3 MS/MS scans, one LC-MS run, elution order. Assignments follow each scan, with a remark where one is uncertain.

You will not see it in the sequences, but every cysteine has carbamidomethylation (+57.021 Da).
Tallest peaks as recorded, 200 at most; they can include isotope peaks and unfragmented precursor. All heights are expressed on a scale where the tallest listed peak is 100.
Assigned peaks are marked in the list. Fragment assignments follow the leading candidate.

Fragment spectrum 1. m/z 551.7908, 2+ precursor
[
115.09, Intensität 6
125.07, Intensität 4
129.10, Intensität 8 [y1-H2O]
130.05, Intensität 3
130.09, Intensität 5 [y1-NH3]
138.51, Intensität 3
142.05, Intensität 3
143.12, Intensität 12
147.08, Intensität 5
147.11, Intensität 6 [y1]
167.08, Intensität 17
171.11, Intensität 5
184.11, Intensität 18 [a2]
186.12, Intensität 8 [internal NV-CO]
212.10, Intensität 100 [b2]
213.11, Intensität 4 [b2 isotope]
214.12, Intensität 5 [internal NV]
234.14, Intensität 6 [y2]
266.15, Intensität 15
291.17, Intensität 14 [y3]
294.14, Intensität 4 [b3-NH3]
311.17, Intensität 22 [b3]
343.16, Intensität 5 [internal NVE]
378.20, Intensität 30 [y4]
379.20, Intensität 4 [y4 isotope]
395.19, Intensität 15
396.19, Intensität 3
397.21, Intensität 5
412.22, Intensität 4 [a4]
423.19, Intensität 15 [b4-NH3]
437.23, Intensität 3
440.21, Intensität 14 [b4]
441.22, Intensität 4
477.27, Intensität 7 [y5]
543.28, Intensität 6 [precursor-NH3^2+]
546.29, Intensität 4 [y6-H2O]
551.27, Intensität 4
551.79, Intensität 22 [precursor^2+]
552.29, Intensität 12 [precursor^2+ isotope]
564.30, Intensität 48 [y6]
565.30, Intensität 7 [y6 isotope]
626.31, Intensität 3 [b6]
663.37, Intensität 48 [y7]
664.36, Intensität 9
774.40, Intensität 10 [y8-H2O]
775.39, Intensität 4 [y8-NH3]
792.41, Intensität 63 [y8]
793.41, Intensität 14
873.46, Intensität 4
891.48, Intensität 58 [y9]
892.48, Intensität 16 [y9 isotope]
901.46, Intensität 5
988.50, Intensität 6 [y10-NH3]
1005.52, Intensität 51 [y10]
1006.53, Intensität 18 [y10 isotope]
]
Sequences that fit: {"PNVEVSVSGSK": "99%"}
Bonds covered: 10 of 10
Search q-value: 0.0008
Order taken from the database: none

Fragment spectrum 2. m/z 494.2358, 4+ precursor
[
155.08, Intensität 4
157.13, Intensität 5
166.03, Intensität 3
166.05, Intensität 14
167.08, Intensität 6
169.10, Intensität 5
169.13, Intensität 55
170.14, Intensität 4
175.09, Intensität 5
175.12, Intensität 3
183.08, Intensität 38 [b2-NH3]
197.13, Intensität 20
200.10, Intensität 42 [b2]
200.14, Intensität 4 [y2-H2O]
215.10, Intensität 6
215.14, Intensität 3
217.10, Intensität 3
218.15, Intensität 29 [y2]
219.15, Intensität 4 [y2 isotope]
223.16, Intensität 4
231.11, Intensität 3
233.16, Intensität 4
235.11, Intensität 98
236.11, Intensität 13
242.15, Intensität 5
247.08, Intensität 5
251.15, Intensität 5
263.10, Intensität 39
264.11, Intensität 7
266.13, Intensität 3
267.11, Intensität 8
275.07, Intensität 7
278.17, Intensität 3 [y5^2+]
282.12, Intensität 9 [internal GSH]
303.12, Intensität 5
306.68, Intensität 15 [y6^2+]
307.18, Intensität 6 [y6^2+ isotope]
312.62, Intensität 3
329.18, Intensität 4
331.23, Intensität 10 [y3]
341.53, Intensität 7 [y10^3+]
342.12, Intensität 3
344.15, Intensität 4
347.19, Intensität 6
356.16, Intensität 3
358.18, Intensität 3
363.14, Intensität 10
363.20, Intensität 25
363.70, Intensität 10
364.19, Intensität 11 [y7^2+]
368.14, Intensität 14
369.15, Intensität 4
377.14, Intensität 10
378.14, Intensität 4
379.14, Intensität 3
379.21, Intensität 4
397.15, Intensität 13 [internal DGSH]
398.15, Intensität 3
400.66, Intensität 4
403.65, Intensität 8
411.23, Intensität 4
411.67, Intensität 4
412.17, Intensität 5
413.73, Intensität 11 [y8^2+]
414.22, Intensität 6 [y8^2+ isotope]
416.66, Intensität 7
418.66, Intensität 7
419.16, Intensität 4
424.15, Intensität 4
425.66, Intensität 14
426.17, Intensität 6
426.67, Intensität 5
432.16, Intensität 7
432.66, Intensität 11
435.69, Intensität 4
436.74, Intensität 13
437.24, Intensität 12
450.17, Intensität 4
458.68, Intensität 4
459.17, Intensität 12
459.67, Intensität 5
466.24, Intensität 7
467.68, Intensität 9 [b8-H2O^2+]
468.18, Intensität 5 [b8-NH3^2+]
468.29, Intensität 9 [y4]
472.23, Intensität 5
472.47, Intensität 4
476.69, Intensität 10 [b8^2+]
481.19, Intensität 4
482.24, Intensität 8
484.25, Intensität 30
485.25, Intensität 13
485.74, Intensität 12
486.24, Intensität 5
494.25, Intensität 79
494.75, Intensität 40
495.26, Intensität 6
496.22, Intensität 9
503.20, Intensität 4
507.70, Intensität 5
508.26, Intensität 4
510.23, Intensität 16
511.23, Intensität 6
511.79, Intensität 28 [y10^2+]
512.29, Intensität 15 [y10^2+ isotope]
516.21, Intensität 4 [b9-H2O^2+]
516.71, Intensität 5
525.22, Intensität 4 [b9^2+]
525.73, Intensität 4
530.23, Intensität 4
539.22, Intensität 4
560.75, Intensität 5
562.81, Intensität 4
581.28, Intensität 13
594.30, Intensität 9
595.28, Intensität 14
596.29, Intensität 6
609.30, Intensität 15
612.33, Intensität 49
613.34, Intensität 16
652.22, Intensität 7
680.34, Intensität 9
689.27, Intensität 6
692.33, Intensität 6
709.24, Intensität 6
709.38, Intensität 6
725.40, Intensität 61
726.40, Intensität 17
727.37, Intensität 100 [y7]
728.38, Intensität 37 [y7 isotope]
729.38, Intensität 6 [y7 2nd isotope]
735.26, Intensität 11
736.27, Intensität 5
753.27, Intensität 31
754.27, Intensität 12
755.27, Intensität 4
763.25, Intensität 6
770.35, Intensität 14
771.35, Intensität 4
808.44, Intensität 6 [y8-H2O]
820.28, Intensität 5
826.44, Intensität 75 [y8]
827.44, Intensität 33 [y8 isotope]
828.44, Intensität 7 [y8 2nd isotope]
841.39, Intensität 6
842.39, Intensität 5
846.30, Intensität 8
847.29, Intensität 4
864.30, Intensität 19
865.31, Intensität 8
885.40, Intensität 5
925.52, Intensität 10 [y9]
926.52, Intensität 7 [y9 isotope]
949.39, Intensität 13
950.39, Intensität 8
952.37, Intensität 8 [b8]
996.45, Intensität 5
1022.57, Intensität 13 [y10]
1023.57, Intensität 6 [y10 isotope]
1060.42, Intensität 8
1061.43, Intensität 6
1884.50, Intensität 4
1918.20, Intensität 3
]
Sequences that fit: {"AQM(+31.99)GM(+15.99)HFTPVVDGSHIAK": "80%"}

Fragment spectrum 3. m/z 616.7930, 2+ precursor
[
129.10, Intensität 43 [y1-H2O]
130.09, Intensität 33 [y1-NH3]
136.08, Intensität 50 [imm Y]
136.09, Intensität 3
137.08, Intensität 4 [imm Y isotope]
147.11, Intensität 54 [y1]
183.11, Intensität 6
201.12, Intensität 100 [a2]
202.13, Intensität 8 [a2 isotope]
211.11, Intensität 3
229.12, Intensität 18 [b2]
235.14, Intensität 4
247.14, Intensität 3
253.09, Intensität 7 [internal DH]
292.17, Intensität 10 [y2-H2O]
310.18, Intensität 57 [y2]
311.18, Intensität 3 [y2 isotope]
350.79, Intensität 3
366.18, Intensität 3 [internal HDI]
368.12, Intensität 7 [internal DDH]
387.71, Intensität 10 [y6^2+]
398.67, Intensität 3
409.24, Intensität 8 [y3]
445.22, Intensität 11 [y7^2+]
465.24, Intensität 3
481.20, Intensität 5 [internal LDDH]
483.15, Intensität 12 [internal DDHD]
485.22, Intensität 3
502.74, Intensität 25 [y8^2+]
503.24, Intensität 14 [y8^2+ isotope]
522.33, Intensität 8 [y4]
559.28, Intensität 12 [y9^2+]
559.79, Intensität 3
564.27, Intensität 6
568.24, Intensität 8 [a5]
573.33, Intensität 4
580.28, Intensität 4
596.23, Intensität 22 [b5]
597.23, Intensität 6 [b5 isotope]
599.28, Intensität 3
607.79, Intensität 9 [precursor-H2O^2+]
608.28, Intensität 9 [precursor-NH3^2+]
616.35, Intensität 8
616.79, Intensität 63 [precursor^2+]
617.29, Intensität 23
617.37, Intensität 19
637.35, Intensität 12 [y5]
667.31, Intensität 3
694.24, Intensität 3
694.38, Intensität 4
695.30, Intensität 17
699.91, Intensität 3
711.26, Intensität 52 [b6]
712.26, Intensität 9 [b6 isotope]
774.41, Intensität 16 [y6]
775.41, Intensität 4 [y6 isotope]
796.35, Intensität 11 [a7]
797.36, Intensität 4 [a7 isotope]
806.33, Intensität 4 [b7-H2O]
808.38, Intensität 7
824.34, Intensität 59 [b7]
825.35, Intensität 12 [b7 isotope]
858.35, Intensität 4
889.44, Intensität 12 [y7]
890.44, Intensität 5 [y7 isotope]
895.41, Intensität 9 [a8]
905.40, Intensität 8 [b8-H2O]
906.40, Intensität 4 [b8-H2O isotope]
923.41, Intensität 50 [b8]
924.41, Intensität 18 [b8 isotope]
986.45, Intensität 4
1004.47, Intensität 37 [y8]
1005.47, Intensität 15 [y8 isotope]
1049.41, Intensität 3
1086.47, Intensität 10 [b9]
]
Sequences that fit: {"DLDDHDIVYK": "99%"}
Bonds covered: 9 of 9
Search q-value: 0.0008
Order taken from the database: none

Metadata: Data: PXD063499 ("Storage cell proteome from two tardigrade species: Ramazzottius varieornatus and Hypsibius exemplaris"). The study's record names Ramazzottius varieornatus and Hypsibius exemplaris. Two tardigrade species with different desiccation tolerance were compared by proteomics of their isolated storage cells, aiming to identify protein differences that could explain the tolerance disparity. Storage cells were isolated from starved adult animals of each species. Recorded for this sample: material: storage cells; treatment: starved 48 h. Peptides were produced with trypsin as the protease. The instrument was Orbitrap Exploris 480, and the fragmentation method was HCD.